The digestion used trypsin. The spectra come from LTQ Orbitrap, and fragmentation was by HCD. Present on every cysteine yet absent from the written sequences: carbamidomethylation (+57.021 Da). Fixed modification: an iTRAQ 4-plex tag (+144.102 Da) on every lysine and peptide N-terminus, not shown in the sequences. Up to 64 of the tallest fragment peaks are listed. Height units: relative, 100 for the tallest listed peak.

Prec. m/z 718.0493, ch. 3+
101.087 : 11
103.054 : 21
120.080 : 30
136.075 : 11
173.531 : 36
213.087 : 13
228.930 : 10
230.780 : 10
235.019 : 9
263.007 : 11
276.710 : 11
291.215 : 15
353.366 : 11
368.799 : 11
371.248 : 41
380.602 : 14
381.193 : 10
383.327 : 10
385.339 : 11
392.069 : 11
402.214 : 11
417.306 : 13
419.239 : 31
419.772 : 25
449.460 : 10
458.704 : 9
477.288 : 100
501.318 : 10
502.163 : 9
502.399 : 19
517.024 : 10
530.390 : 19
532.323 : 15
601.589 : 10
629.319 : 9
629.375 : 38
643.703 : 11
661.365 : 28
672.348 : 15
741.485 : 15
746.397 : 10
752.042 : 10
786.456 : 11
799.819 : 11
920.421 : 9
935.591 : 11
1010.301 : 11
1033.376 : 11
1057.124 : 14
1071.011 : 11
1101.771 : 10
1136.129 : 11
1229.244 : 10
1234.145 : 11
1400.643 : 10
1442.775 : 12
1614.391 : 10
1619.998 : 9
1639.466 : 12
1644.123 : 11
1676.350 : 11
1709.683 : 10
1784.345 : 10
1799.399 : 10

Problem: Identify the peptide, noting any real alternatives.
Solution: KIPNPDFFEDLEPFR - 0.98

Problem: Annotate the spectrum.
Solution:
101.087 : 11 n/a
103.054 : 21 n/a
120.080 : 30 Imm-F
136.075 : 11 n/a
173.531 : 36 n/a
213.087 : 13 n/a
228.930 : 10 n/a
230.780 : 10 n/a
235.019 : 9 n/a
263.007 : 11 n/a
276.710 : 11 n/a
291.215 : 15 n/a
353.366 : 11 n/a
368.799 : 11 n/a
371.248 : 41 b_4^2+
380.602 : 14 n/a
381.193 : 10 n/a
383.327 : 10 n/a
385.339 : 11 n/a
392.069 : 11 n/a
402.214 : 11 y_3-NH3
417.306 : 13 b_1
419.239 : 31 y_3
419.772 : 25 b_5^2+
449.460 : 10 n/a
458.704 : 9 n/a
477.288 : 100 b_6^2+
501.318 : 10 n/a
502.163 : 9 n/a
502.399 : 19 a_2
517.024 : 10 n/a
530.390 : 19 b_2
532.323 : 15 n/a
601.589 : 10 n/a
629.319 : 9 n/a
629.375 : 38 n/a
643.703 : 11 n/a
661.365 : 28 y_5
672.348 : 15 n/a
741.485 : 15 b_4
746.397 : 10 b_10^2+
752.042 : 10 n/a
786.456 : 11 n/a
799.819 : 11 n/a
920.421 : 9 n/a
935.591 : 11 n/a
1010.301 : 11 n/a
1033.376 : 11 n/a
1057.124 : 14 n/a
1071.011 : 11 n/a
1101.771 : 10 n/a
1136.129 : 11 n/a
1229.244 : 10 n/a
1234.145 : 11 n/a
1400.643 : 10 n/a
1442.775 : 12 n/a
1614.391 : 10 n/a
1619.998 : 9 n/a
1639.466 : 12 n/a
1644.123 : 11 n/a
1676.350 : 11 n/a
1709.683 : 10 n/a
1784.345 : 10 n/a
1799.399 : 10 n/a

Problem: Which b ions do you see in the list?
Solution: b1, b2, b4, b5, b6 and b10.